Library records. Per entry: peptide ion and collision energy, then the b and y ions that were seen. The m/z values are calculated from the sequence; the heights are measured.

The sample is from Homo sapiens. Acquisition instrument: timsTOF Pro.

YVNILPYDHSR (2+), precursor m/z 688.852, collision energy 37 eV
263.139	56	b2
377.182	65	b3
399.210	100	y3
490.266	26	b4
677.300	40	y5
774.353	90	y6
887.437	58	y7
1114.564	37	y9
1115.552	33	b9

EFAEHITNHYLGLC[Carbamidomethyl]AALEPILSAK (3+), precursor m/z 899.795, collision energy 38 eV
418.266	92	y4
614.257	100	b5
621.781	78	b10^2+
628.403	53	y6
678.323	100	b11^2+
706.833	90	b12^2+
727.341	60	b6
728.416	17	y14^2+
757.445	45	y7
763.375	90	b13^2+
843.391	17	b14^2+
870.529	41	y8
914.428	43	b16^2+
941.567	65	y9
986.022	73	y18^2+
1012.604	34	y10
1035.491	55	b18^2+
1079.490	94	b9
1140.560	42	b20^2+
1172.634	43	y11
1342.740	66	y13
1355.638	40	b11

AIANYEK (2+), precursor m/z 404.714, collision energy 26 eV
276.155	56	y2
439.219	94	y3
533.272	100	b5
553.262	57	y4
624.299	42	y5
662.314	54	b6
737.383	41	y6

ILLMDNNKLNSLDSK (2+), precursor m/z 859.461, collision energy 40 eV
340.259	59	b3
586.327	60	b5
663.331	60	y6
942.508	9	b8
1132.596	37	y10
1247.623	10	y11
1378.663	73	y12
1491.747	100	y13

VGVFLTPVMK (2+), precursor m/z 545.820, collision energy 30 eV
474.274	92	y4
516.318	34	b5
575.322	97	y5
688.406	79	y6
835.475	100	y7
991.565	8	y9

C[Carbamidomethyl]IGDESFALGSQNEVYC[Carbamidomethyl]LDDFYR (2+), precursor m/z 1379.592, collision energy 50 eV
485.251	46	y3
575.213	79	b5
600.278	17	y4
662.245	81	b6
715.305	68	y5
809.313	73	b7
828.389	70	y6
880.351	29	b8
988.419	36	y7
993.435	62	b9
1151.483	48	y8
1379.590	100	b13
1379.594	51	y10

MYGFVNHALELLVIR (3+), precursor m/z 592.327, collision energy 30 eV
500.355	21	y4
589.356	51	y10^2+
613.440	29	y5
638.890	46	y11^2+
712.425	32	y12^2+
740.935	49	y13^2+
742.482	13	y6
822.467	100	y14^2+
855.566	29	y7
926.603	67	y8
1063.662	33	y9
1177.705	31	y10

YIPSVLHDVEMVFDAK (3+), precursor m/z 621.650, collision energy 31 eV
480.245	79	y4
595.779	100	y10^2+
701.855	53	y12^2+
710.354	55	y6
793.898	48	y14^2+
839.397	42	y7
850.440	29	y15^2+
938.465	42	y8
1053.492	32	y9
1303.635	21	y11

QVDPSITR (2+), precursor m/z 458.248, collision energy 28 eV
276.167	52	y2
476.283	35	y4
573.336	100	y5
688.362	47	y6
787.431	60	y7

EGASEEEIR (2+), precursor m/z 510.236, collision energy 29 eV
288.203	17	y2
417.246	36	y3
546.288	100	y4
675.331	74	y5
762.363	94	y6
833.400	24	y7
890.421	36	y8